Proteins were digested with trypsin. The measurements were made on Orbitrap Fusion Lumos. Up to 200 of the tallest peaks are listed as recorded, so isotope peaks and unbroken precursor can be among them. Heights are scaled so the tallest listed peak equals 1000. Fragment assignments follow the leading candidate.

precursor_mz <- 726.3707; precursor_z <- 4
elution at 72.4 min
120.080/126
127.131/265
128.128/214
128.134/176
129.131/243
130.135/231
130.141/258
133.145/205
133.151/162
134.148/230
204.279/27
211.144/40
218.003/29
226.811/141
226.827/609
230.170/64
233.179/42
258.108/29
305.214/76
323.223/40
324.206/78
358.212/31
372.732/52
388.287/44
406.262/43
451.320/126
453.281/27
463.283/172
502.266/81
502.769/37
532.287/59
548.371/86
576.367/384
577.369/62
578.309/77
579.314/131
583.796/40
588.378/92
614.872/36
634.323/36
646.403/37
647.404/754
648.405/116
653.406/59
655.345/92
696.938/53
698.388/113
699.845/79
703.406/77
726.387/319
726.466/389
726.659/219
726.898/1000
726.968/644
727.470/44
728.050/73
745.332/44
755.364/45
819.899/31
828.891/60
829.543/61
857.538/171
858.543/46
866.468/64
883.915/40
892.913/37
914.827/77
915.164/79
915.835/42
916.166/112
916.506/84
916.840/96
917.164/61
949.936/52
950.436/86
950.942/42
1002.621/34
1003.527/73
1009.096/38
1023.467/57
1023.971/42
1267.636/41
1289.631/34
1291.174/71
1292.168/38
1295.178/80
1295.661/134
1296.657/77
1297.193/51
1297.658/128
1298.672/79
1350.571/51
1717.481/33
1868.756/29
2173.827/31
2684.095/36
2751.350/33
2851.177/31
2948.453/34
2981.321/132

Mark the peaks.
120.080 [immonium F]; 127.131 [reporter]; 128.128 [reporter]; 128.134 [reporter]; 129.131 [reporter]; 130.135 [reporter]; 130.141 [reporter]; 133.145 [reporter]; 133.151 [reporter]; 134.148 [reporter]; 211.144 [internal PL]; 258.108 [internal EQ]; 305.214 [cleaved tag]; 358.212 [internal PLF]; 406.262 [b(1)]; 463.283 [b(2)]; 502.266 [y(5)++]; 502.769 [y(5)++ iso1]; 548.371 [a(3)]; 576.367 [b(3)]; 577.369 [b(3) iso1]; 583.796 [y(6)++]; 588.378 [y(2)]; 634.323 [y(7)++]; 647.404 [b(4)]; 648.405 [b(4) iso1]; 699.845 [y(8)++]; 703.406 [y(3)]; 755.364 [y(9)-NH3++]; 829.543 [a(6)]; 857.538 [b(6)]; 858.543 [b(6) iso1]; 866.468 [y(4)]; 883.915 [y(11)-H2O++]; 892.913 [y(11)++]; 949.936 [y(12)++]; 950.436 [y(12)++ iso1]; 950.942 [y(12)++ iso2]; 1003.527 [y(5)]; 1023.467 [y(13)++]; 1023.971 [y(13)++ iso1]; 1267.636 [y(7)]

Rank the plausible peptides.
[+304.2071]-TGIAPLFNEEQMTYHYDK[+304.2071]H (0.99)